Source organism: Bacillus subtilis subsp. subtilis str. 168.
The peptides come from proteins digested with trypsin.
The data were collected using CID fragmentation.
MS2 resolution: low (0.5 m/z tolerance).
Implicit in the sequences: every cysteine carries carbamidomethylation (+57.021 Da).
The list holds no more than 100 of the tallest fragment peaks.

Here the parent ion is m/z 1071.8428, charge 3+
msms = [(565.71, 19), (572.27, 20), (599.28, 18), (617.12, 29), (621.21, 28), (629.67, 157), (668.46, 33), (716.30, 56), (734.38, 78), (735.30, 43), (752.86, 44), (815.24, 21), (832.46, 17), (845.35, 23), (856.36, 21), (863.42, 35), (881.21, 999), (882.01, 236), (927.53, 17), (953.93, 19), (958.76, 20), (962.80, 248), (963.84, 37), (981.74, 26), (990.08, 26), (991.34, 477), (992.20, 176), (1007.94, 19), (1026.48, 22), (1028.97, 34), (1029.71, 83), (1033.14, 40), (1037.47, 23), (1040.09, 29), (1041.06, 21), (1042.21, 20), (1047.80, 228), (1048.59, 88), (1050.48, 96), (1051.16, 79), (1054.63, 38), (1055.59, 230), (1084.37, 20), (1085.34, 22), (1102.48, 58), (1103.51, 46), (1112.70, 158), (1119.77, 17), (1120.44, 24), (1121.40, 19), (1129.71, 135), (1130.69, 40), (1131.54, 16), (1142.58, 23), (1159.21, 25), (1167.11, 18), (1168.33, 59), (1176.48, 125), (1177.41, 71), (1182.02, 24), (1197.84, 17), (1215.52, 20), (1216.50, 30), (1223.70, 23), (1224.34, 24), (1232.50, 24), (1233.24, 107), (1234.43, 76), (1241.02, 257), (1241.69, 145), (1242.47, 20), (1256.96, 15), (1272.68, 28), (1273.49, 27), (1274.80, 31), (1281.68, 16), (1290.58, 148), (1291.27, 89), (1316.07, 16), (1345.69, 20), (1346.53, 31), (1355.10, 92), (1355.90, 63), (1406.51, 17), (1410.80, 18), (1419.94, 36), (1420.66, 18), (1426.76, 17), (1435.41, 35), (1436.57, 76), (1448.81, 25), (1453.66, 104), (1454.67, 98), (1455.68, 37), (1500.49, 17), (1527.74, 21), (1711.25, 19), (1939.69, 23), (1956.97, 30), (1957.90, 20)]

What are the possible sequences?
  ESCEEVEQELGYPCFVKPANLGSSVGISK [0.99]

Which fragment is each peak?
1129.71 y12, 629.67 y13^2, 881.21 y17^2, 962.80 y18^2, 1047.80 y20^2, 1176.48 y22^2, 1355.10 y25^2, 863.42 b7, 1120.44 b9, 1290.58 b11, 1453.66 b12, 1956.97 b16, 845.35 b7-H2O, 1102.48 b9-H2O, 1216.50 b10-NH3, 1436.57 b12-NH3, 991.34 b8 or y19^2, 1241.02 y23^2 or b21^2, 1121.40 b9 iso1, 1130.69 y12 iso1, 1454.67 b12 iso1, 1957.90 b16 iso1

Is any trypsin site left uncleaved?
No, none.